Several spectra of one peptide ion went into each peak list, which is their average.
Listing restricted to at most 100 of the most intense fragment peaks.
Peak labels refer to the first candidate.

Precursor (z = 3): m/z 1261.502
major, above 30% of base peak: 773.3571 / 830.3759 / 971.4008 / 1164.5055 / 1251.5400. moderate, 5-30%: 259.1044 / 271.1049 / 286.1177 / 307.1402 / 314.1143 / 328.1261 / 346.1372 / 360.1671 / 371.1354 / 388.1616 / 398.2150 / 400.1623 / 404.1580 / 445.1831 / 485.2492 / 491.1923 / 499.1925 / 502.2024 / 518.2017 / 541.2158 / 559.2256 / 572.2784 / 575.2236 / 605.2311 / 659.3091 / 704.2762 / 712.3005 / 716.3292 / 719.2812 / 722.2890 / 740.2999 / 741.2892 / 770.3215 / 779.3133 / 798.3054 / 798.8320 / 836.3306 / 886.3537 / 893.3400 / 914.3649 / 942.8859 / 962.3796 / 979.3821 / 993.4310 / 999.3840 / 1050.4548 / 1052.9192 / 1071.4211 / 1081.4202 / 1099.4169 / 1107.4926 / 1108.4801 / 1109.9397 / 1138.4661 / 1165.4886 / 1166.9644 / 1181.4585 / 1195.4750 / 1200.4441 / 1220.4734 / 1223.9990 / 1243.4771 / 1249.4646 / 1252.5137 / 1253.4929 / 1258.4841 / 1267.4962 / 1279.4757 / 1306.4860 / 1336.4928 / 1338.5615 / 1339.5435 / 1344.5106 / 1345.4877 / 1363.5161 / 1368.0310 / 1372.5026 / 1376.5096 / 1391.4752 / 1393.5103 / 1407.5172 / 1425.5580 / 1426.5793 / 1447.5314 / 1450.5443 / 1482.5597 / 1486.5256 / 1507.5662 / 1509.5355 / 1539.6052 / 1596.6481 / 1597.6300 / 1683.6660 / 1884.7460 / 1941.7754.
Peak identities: 398.2150 y_4 | 485.2492 y_5 | 572.2784 y_6 | 659.3091 y_7 | 716.3292 y_8 | 773.3571 y_9 | 830.3759 y_10 | 993.4310 y_11 | 1050.4548 y_12 | 1107.4926 y_13 | 1164.5055 y_14 | 1251.5400 y_15 | 1338.5615 y_16 | 1425.5580 y_17 | 1482.5597 y_18 | 1539.6052 y_19 | 770.3215 y_19++ | 1596.6481 y_20 | 798.8320 y_20++ | 1683.6660 y_21 | 914.3649 y_23++ | 1884.7460 y_24 | 942.8859 y_24++ | 1941.7754 y_25 | 971.4008 y_25++ | 1052.9192 y_26++ | 1081.4202 y_27++ | 1109.9397 y_28++ | 1138.4661 y_29++ | 1166.9644 y_30++ | 1195.4750 y_31++ | 1223.9990 y_32++ | 1267.4962 y_33++ | 1339.5435 y_35++ | 1368.0310 y_36++ | 314.1143 b_8++ | 1249.4646 b_16 | 1336.4928 b_17 | 1393.5103 b_18 | 1450.5443 b_19 | 1507.5662 b_20 | 704.2762 y_17-H2O++ | 962.3796 y_25-H2O++ | 1258.4841 y_33-H2O++ | 259.1044 internal GGGS | 1108.4801 y_13 M+1 | 1426.5793 y_17 M+1 | 1597.6300 y_20 M+1
Proposed peptide: SGGHGGSSSGGYGGGSSGGGGGGYGGGSSGGGSSSGGGYGGGSSSGGHK, 99%
Modifications: none | Elemental formula: C145H212N54O67 | Share of listed intensity explained: 58% | Taxon: Homo sapiens

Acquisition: Sample origin: Homo sapiens. Precursors were fragmented using HCD.